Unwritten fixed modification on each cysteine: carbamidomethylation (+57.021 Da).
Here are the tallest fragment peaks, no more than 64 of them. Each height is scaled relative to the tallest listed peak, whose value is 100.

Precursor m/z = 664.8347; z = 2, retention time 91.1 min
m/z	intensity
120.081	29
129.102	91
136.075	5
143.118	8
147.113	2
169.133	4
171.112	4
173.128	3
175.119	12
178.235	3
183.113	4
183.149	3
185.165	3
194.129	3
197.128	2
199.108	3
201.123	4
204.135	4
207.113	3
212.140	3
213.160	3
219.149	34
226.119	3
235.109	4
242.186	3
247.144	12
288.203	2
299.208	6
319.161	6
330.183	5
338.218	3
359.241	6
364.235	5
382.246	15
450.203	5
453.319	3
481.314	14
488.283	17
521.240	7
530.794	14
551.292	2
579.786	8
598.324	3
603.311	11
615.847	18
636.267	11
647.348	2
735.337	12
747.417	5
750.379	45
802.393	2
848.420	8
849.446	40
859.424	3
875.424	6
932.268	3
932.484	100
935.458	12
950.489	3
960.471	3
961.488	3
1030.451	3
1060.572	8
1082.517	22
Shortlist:
1. GLKT[+79.9663]VFDEAIR, probability 0.99
PTMs: phosphorylation on T4 | Formula: C56H94N15O20P | Measured neutral mass: 1327.655 Da | Residues the ladder does not order: G1-L2
Interpreted peaks: y1 (175.12), y2 (288.20), y3 (359.24), y4 (488.28), y5 (603.31), y6 (750.38), y7 (849.45), y9 2+ (579.79), b2 (171.11), b3 (299.21), b9 2+ (521.24), y8-H3PO4 (932.48), y9-H3PO4 (1060.57), y9-H3PO4 2+ (530.79), b4-H3PO4 (382.25), b5-H3PO4 (481.31), a2 (143.12), p-H3PO4 2+ (615.85), internal-VF-CO (219.15), internal-LK (242.19), internal-VF (247.14), Imm-F (120.08)

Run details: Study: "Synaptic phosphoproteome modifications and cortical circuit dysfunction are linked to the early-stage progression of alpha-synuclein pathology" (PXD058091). The sample is from Mus musculus. Conditions of this sample: strain: C57; material: sensorimotor cortex homogenate; treatment: monomeric alpha-synuclein (control); time: 3 months post-injection; extract: phosphopeptide enrichment (PolyMAC). Enzyme: trypsin. Measured on Orbitrap Fusion Lumos (HCD).